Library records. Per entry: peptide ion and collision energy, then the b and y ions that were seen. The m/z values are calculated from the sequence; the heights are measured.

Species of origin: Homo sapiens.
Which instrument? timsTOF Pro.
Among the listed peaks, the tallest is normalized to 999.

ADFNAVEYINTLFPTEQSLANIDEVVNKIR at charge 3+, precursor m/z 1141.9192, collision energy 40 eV
486.777 Th / 671 <y8++>
519.220 Th / 731 <b5>
618.288 Th / 708 <b6>
692.401 Th / 805 <y12++>
747.331 Th / 186 <b7>
910.394 Th / 559 <b8>
963.518 Th / 999 <y17++>
1023.478 Th / 865 <b9>
1037.052 Th / 164 <y18++>
1137.521 Th / 253 <b10>
1201.140 Th / 641 <y21++>

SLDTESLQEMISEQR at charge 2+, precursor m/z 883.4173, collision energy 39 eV
303.178 Th / 241 <y2>
316.150 Th / 346 <b3>
417.198 Th / 385 <b4>
432.220 Th / 202 <y3>
519.252 Th / 999 <y4>
546.241 Th / 303 <b5>
632.336 Th / 299 <y5>
633.273 Th / 198 <b6>
746.357 Th / 140 <b7>
763.377 Th / 295 <y6>
874.415 Th / 299 <b8>
892.419 Th / 774 <y7>
1003.458 Th / 82 <b9>
1020.478 Th / 35 <y8>
1133.562 Th / 210 <y9>
1134.498 Th / 183 <b10>
1220.594 Th / 70 <y10>
1247.582 Th / 229 <b11>
1349.637 Th / 260 <y11>
1463.657 Th / 117 <b13>

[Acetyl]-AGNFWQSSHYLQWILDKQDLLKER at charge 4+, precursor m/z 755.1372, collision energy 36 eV
285.119 Th / 473 <b3>
432.188 Th / 999 <b4>
515.306 Th / 749 <y8++>
545.341 Th / 565 <y4>
629.362 Th / 592 <y10++>
778.943 Th / 933 <y12++>
899.515 Th / 631 <y14++>
901.510 Th / 920 <y7>
1049.576 Th / 559 <y16++>
1136.608 Th / 401 <y18++>
1144.632 Th / 256 <y9>
1257.716 Th / 151 <y10>
1333.596 Th / 421 <b11>

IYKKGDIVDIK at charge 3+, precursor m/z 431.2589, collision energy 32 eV
260.197 Th / 233 <y2>
375.224 Th / 328 <y3>
459.276 Th / 185 <b8++>
474.292 Th / 271 <y4>
702.403 Th / 423 <y6>
705.393 Th / 257 <b6>
759.425 Th / 999 <y7>
887.520 Th / 252 <y8>

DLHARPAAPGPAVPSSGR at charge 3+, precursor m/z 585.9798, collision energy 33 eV
406.204 Th / 329 <y4>
416.725 Th / 670 <b8++>
462.749 Th / 120 <y10++>
493.762 Th / 455 <b10++>
503.257 Th / 999 <y5>
577.807 Th / 748 <b12++>
593.315 Th / 413 <b5>
602.326 Th / 323 <y6>
673.363 Th / 329 <y7>
695.881 Th / 808 <y15++>
761.405 Th / 461 <b7>
770.416 Th / 365 <y8>
827.437 Th / 419 <y9>
832.442 Th / 461 <b8>
924.490 Th / 281 <y10>
929.495 Th / 150 <b9>
986.517 Th / 311 <b10>